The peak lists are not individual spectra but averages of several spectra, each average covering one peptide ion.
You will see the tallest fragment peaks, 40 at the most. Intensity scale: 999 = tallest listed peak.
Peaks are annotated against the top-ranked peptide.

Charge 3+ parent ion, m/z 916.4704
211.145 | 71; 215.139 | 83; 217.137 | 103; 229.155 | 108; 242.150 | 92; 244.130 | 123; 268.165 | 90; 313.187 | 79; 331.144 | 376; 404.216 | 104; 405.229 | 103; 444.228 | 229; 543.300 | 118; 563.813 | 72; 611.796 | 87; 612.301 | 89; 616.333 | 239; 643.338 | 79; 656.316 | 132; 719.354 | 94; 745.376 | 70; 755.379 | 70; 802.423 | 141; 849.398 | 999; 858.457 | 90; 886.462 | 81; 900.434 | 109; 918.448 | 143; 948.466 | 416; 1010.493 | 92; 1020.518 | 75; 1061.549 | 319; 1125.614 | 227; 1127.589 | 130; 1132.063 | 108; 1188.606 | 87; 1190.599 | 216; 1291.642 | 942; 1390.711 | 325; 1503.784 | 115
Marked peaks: {"244.130": "int. GVS", "268.165": "int. PGL", "405.229": "b3-H2O", "616.333": "y6", "745.376": "y7", "858.457": "y8", "1125.614": "y11", "1291.642": "y23-H2O^2+"}
What it could be:
1. FFKEAVFNYALYEPGLLEPEGVSK: uncertain

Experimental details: The sample derives from Escherichia coli. The fragmentation method was HCD.